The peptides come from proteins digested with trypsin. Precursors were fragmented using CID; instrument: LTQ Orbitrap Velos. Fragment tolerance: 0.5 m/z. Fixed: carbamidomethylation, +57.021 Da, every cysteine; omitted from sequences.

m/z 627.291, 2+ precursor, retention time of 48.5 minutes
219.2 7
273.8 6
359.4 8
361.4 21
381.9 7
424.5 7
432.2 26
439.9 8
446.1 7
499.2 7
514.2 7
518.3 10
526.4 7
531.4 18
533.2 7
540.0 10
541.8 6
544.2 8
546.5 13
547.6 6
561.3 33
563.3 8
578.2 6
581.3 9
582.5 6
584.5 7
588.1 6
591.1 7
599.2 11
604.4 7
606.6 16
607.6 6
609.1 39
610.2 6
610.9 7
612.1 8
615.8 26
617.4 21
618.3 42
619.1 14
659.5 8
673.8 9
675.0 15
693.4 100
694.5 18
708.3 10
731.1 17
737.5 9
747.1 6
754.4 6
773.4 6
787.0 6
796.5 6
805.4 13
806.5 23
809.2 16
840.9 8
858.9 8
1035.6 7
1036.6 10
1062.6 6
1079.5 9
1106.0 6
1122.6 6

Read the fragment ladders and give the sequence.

The precursor sits at m/z 627.291 with charge 2+, so the neutral mass is 1252.567 Da.

The y-ion series, read from the C-terminus, with a start of 19.018 (water plus a proton):
y2 361.4: +342.4 = possibly R + W
y3 432.2: +70.8 = A
y4 546.5: +114.3 = N
y5 693.4: +146.9 = F
y6 806.5: +113.1 = L/I
y8 1035.6: +229.1 = possibly D + N, or K/Q + T
y9 1122.6: +87.0 = S
Final y -> MH+: 131.0 = M

Beginning at a proton (1.007), read the b ions from the N-terminus:
b2 219.2: +218.2 = possibly A + F, or A + M(+15.99), or M + S
b? 561.3: +342.1 = possibly R + W
b? 708.3: +147.0 = F
b? 1079.5: +371.2 = residues left unassigned
From the end of the b ladder to the whole peptide (MH+, less water): 156.1 = R

The complement of y 361.4 lies 186.3 from b 1079.5: W

That gives MS(229.1 Da)LFNAWR; these steps do not settle the rest. I and L are not distinguished.

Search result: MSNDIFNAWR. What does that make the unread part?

The gap of 229.1 is ND, calculated 229.070.
Whole peptide: calculated 1252.566 Da, measured 1252.567.

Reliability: high, 99%
Ions assigned:
- 693.4: y5
- 618.3: precursor-H2O++
- 561.3: b5
- 432.2: y3
- 806.5: y6
- 361.4: y2
- 694.5: y5 13C
- 805.4: b7-NH3
- 546.5: y4
- 708.3: b6
- 518.3: y8++
- 1079.5: b9
- 544.2: b5-NH3
- 1035.6: y8
- 219.2: b2
- 547.6: y4 13C
- 1122.6: y9
- 1062.6: b9-NH3